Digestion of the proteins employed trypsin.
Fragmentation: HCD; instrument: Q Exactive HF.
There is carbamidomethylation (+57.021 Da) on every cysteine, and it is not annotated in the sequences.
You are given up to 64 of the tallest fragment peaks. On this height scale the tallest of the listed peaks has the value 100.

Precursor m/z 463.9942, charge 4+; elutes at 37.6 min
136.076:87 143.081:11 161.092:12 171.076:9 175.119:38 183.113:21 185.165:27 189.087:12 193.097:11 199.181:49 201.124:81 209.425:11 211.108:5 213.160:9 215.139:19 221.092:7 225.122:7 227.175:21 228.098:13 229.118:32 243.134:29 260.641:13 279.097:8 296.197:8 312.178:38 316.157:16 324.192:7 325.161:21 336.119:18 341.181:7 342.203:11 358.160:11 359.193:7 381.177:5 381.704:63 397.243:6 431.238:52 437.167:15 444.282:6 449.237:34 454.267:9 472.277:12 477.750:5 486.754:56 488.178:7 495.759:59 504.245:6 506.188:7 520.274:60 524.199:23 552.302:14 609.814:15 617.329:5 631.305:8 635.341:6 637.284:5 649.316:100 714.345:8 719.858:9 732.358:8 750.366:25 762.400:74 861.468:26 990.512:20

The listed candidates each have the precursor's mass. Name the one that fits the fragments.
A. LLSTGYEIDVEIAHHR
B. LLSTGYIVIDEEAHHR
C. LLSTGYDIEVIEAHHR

C, LLSTGYDIEVIEAHHR. Number of matched b and y ions: 15 for A, 13 for B and 21 for C.

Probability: 0.99
Marked peaks: 649.316 -> y5 | 136.076 -> Imm-Y | 201.124 -> internal LS | 762.400 -> y6 | 381.704 -> y6²⁺ | 520.274 -> y4 | 495.759 -> y8²⁺ | 486.754 -> y8-H2O²⁺ | 431.238 -> y7²⁺ | 199.181 -> a2 | 312.178 -> y2 | 175.119 -> y1 | 449.237 -> y3 | 229.118 -> internal DI | 243.134 -> internal IE | 185.165 -> internal VI-CO | 861.468 -> y7 | 750.366 -> b7 | 325.161 -> y5²⁺ | 227.175 -> b2 | 183.113 -> internal LS-H2O | 990.512 -> y8 | 215.139 -> internal IE-CO | 336.119 -> internal GYD | 316.157 -> y5-H2O²⁺ | 437.167 -> internal TGYD | 609.814 -> y10²⁺ | 552.302 -> y9²⁺ | 260.641 -> y4²⁺ | 161.092 -> internal ST-CO | 189.087 -> internal ST | 472.277 -> b5 | 342.203 -> internal IEV | 358.160 -> internal DIE | 193.097 -> internal GY-CO | 213.160 -> internal VI | 719.858 -> y12²⁺ | 171.076 -> internal ST-H2O | 454.267 -> b5-H2O | 279.097 -> internal YD | 631.305 -> y5-H2O | 296.197 -> b3-H2O | 732.358 -> b7-H2O | 221.092 -> internal GY | 225.122 -> y3²⁺ | 324.192 -> internal IEV-H2O | 359.193 -> internal LSTG | 635.341 -> b6 | 444.282 -> a5 | 397.243 -> b4-H2O | 617.329 -> b6-H2O